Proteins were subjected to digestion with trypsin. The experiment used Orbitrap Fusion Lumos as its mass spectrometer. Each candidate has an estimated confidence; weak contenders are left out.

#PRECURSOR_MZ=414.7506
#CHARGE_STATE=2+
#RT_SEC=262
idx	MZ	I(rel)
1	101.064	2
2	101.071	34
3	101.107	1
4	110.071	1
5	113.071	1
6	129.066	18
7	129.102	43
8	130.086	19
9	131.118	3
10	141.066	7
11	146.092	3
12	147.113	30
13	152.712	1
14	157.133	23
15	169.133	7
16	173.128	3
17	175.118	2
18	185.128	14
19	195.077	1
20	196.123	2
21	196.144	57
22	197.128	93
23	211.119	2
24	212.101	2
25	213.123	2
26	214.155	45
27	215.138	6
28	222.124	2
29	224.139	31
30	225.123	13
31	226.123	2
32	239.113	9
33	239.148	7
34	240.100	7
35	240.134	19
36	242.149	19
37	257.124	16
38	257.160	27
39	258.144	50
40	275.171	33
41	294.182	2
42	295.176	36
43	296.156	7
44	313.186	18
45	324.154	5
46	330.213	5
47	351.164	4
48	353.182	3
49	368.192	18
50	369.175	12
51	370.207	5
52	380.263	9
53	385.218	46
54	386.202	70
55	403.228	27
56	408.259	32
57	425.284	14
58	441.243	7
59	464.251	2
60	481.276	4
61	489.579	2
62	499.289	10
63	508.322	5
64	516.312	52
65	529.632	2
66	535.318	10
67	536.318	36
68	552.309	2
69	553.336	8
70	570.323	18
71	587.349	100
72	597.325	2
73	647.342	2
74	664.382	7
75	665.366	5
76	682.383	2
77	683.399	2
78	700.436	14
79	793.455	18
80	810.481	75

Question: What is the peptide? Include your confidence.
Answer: QLALQQK - 0.99

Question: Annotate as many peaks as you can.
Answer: {"147.113": "y1", "275.171": "y2", "403.228": "y3", "516.312": "y4", "587.349": "y5", "294.182": "y5²⁺", "700.436": "y6", "242.149": "b2", "313.186": "b3", "682.383": "b6", "129.102": "y1-H2O", "130.086": "y1-NH3", "257.160": "y2-H2O", "258.144": "y2-NH3", "385.218": "y3-H2O", "386.202": "y3-NH3", "499.289": "y4-NH3", "570.323": "y5-NH3", "224.139": "b2-H2O", "225.123": "b2-NH3", "295.176": "b3-H2O", "296.156": "b3-NH3", "408.259": "b4-H2O", "536.318": "b5-H2O", "664.382": "b6-H2O", "665.366": "b6-NH3", "101.071": "a1", "214.155": "a2", "157.133": "LA-CO internal", "185.128": "LA internal", "257.124": "QQ internal", "370.207": "LQQ internal", "441.243": "ALQQ internal", "101.107": "immonium K"}

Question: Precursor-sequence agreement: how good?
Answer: The theoretical m/z is 414.7505, which gives an error of +0.2 ppm.